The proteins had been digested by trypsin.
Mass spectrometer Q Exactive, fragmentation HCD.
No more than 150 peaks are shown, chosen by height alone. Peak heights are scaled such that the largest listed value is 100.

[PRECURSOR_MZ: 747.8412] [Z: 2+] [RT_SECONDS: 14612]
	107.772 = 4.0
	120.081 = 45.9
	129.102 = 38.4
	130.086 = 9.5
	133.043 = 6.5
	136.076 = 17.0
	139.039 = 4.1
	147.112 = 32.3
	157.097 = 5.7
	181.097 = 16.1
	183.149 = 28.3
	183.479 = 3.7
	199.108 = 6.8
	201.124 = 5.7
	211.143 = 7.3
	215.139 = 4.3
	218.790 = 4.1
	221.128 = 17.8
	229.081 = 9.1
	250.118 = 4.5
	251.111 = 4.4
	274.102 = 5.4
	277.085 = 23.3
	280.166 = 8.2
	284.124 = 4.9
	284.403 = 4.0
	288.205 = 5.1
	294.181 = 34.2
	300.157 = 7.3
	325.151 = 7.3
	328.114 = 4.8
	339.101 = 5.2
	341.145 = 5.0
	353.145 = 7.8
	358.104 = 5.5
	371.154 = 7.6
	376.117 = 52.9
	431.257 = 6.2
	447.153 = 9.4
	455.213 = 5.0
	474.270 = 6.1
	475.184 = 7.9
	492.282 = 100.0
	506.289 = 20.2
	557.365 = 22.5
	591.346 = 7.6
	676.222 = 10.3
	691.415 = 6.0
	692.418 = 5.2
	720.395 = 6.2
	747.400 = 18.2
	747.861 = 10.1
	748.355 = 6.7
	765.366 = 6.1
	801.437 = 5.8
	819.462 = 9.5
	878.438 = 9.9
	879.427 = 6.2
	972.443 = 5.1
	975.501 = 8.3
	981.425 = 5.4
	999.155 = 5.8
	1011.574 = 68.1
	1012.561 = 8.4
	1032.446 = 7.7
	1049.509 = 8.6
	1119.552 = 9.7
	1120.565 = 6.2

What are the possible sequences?
1. (ac)-GEM(ox)ANDVEVPTFK (prob. 99%)

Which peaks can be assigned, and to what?
imm. F (120.081), y1-H2O (129.102), y1-NH3 (130.086), y1 (147.112), int. PT-H2O (181.097), int. PT (199.108), b2 (229.081), int. EM(ox) (277.085), y2 (294.181), b3-H2O (358.104), b3 (376.117), b4 (447.153), y4-H2O (474.270), y4 (492.282), y5 (591.346), b6 (676.222), y6 (720.395), y7-H2O (801.437), y7 (819.462), y10 (1119.552)

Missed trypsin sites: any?
No site was missed.

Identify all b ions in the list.
b2, b3, b4 and b6.

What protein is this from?
SCP2 domain-containing protein (TRIADDRAFT_59382, B3S4X5, Trichoplax adhaerens), residues 2 to 14.

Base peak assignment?
The peak at m/z 492.282 is assigned to y4, which represents the last 4 residues (PTFK), charge 1+.